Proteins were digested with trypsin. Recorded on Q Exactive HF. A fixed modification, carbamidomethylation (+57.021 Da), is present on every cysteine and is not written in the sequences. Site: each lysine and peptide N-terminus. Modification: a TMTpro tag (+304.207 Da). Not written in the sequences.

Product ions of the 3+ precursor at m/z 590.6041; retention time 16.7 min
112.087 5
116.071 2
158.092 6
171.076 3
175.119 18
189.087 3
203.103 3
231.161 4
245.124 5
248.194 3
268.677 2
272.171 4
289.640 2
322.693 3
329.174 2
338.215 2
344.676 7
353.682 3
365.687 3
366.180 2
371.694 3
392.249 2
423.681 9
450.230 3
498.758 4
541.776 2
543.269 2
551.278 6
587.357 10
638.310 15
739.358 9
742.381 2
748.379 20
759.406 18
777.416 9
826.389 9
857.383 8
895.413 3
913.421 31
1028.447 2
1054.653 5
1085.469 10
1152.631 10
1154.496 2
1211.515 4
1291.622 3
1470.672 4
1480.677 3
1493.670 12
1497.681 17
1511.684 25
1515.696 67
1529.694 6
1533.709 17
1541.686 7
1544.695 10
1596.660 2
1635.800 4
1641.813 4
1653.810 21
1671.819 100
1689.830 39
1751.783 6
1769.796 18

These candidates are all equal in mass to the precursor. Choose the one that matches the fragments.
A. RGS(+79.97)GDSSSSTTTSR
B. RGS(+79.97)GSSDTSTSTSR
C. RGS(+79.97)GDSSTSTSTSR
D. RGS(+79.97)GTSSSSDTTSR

Answer: C, RGS(+79.97)GDSSTSTSTSR.

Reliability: almost certain
Annotation:
  112.087 immonium R-NH3
  158.092 y1-NH3
  175.119 y1
  231.161 b1 2+
  245.124 y2-NH3
  322.693 b4-H3PO4 2+
  450.230 y4
  551.278 y5
  587.357 b3-H3PO4
  638.310 y6
  739.358 y7
  759.406 b5-H3PO4
  826.389 y8
  857.383 b5
  895.413 y9-H2O
  913.421 y9
  1028.447 y10
  1085.469 y11
  1154.496 y12-H3PO4
  1211.515 y13-H3PO4
  1769.796 precursor